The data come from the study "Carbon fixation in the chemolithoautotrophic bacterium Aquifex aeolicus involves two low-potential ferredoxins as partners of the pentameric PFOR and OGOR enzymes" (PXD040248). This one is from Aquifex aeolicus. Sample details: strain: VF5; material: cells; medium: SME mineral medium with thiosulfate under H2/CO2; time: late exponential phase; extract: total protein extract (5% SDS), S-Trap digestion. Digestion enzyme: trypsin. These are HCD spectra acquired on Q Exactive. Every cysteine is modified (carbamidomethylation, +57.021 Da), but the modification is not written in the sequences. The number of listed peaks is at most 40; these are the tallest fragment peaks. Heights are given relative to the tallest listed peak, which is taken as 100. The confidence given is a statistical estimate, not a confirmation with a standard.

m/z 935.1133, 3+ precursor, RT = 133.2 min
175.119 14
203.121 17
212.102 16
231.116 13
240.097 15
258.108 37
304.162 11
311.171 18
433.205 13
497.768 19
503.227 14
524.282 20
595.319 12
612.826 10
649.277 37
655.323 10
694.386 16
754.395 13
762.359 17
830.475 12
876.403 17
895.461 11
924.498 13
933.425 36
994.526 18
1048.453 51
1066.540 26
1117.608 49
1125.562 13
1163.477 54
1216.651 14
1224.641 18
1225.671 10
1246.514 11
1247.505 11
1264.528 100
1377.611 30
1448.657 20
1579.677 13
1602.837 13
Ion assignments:
y(1)	175.119
a(2)	203.121
int(PN)	212.102
b(2)	231.116
y(2)	304.162
int(PNV)	311.171
y(3)	433.205
int(PNVNV)	524.282
int(PNVNVA)	595.319
y(5)	649.277
b(6)	655.323
b(7)	754.395
y(6)	762.359
y(7)	876.403
b(9)	924.498
y(8)	933.425
y(9)	1048.453
b(12)	1125.562
y(10)	1163.477
b(13)	1224.641
y(11)-H2O	1246.514
y(11)-NH3	1247.505
y(11)	1264.528
y(12)	1377.611
y(13)	1448.657
y(14)	1579.677
Best hit: VMPNVNVAVGSGVMAITDN(+0.98)GNLSEEER [0.99]
Monoisotopic mass: 2802.3164 Da; Error: +0.6 ppm; Explained intensity: 69%; Bond coverage: 18 of 26; Protein: Pyrroline-5-carboxylate reductase (proC, O66553); Residues: 117-143; Observed mass: 2802.318 Da